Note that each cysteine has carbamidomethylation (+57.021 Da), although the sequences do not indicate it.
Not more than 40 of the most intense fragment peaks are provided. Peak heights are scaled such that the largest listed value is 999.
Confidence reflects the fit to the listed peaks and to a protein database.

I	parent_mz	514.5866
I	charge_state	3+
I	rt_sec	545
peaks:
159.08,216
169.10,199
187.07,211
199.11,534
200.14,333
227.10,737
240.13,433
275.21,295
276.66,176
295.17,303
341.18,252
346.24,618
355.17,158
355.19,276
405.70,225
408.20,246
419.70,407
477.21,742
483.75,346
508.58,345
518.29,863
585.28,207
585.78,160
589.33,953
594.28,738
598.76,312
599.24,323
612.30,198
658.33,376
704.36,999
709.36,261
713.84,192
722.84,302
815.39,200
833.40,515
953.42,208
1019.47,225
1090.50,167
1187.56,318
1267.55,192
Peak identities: 704.36 = y7, 589.33 = y6, 518.29 = y5, 477.21 = b9^2, 594.28 = y12^2, 227.10 = b2, 346.24 = y3, 199.11 = a2, 833.40 = y8, 419.70 = b8^2, 658.33 = y13^2, 508.58 = prec-H2O^3, 200.14 = int(AK), 1187.56 = y12, 598.76 = b12^2, 295.17 = y6^2, 722.84 = y14^2, 275.21 = y2, 355.19 = b3, 709.36 = b7, 408.20 = y8-H2O^2, 1019.47 = y10, 159.08 = int(GE-CO), 187.07 = int(GE), 953.42 = b9, 585.28 = y12-H2O^2, 815.39 = y8-H2O, 169.10 = b3-H2O^2, 1267.55 = b13, 713.84 = y14-H2O^2, 1090.50 = y11
Peptide call: PEKPAGEEDAGDAKK
How sure: 0.99
Formula: C64H104N18O26
Intensity explained: 85%
Bonds covered: 11 of 14
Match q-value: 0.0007
Source protein: Plasminogen activator inhibitor 1 RNA-binding protein-like (LOC104217876, A0A1U7VJK4)
Precursor neutral mass: 1540.738 Da
Termini: one end was not made by the enzyme
Residues the ladder does not order: G6-E7, G11-D12

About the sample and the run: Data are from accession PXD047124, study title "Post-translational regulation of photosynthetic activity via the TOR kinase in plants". Derived from Nicotiana benthamiana. Digestion was done with trypsin. The fragmentation method was HCD, and the measurements were made on Q Exactive.